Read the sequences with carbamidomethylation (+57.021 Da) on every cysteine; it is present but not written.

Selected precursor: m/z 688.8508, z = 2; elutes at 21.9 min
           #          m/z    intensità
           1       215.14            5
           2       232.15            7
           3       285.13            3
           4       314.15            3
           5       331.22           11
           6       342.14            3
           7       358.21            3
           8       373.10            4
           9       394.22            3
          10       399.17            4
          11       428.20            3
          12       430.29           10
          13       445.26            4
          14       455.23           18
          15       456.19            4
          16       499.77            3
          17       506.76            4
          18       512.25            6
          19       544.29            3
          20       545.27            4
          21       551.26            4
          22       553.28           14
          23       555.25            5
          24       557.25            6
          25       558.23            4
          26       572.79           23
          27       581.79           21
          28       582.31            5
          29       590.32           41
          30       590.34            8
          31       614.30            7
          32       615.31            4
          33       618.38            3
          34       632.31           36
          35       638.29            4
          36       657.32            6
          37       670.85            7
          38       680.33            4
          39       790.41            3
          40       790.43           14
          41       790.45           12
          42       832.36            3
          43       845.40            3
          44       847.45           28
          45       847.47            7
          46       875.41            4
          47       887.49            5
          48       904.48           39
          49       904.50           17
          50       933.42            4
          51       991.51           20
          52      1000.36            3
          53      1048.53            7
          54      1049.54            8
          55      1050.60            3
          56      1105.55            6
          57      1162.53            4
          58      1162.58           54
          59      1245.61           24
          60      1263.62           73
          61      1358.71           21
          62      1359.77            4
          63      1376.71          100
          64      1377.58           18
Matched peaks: 232.15 = y2, 331.22 = y3, 430.29 = y4, 590.32 = y5, 790.43 = y7, 847.45 = y8, 904.48 = y9, 991.51 = y10, 1048.53 = y11, 1105.55 = y12, 553.28 = y12²⁺, 1162.58 = y13, 581.79 = y13²⁺, 1263.62 = y14, 632.31 = y14²⁺, 215.14 = b2, 572.79 = y13-H2O²⁺, 1245.61 = y14-H2O, 455.23 = b6-H2O, 512.25 = b7-H2O, 1376.71 = precursor, 1049.54 = y11+i
Best candidate: ITGGGSGGTVCVVGR (high, 99%)
Modified residues: only the fixed ones
Elemental formula: C55H97N19O20S
Error: -0.5 ppm
Explained intensity: 71%
Bonds covered: 12 of 14
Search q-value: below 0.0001
Precursor neutral mass: 1375.687 Da

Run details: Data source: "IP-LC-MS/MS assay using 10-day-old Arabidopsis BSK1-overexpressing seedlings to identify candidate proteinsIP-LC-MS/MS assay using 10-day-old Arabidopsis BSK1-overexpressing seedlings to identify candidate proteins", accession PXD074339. The analysed material came from Arabidopsis thaliana. Recorded for this sample: material: seedlings; time: 10 days; extract: anti-GFP immunoprecipitation. Protein digestion was performed with trypsin. Spectra were acquired by CID fragmentation; the instrument was timsTOF Pro.